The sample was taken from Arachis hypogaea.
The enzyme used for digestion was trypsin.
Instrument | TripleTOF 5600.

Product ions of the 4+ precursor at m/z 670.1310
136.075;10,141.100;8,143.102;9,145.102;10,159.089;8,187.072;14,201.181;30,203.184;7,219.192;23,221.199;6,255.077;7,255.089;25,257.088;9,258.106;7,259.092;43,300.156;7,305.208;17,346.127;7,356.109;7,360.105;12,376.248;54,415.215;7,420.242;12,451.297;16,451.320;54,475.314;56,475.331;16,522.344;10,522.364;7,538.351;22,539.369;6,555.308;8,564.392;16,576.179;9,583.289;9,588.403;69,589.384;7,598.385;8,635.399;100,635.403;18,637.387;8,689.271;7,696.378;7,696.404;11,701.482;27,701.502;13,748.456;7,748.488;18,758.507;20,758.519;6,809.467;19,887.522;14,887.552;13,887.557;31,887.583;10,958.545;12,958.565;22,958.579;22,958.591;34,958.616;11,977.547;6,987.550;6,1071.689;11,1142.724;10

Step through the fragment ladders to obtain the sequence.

A precursor at m/z 670.1310 with charge 4+ means a neutral mass of 2676.495 Da.

Here is the y series, read from the C-terminus and starting from water plus a proton (19.018):
y1 451.320: +432.302 = K(+304.21)
y2 538.351: +87.031 = S
y3 635.403: +97.052 = P
y4 748.488: +113.085 = L/I
How far from the last y ion to MH+? 1929.01 = a gap that this step does not resolve

b series, reading in from the N-terminus, initial value a proton (1.007):
b1 376.248: +375.241 = A with the terminal +304.21
b2 475.314: +99.066 = V
b3 588.403: +113.089 = L/I
b4 701.482: +113.079 = L/I
b5 758.507: +57.025 = G
b6 887.552: +129.045 = E
b7 958.591: +71.039 = A
b8 1071.689: +113.098 = L/I
b9 1142.724: +71.035 = A

Between the cleavages of b 1142.724 and y 748.488, by the precursor mass: 787.30 = a gap that this step does not resolve

Sequence with mass gaps: [+304.2054]-AVLLGEALA<gap 787.30>LPSK[+304.2054]. L = Leu or Ile.

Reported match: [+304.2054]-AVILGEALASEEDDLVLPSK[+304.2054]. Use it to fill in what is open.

787.30: SEEDDLV, 787.324 by calculation
Calculated mass 2676.505 Da; observed 2676.495 Da.

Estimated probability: 99%
Explained peaks: 451.32 -> y1+, 538.35 -> y2+, 635.40 -> y3+, 748.49 -> y4+, 376.25 -> b1+, 475.31 -> b2+, 588.40 -> b3+, 701.48 -> b4+, 758.51 -> b5+, 887.55 -> b6+, 958.59 -> b7+, 1071.69 -> b8+, 1142.72 -> b9+, 258.11 -> int GEA, 300.16 -> int LGE, 346.13 -> int SEE, 360.11 -> int EDD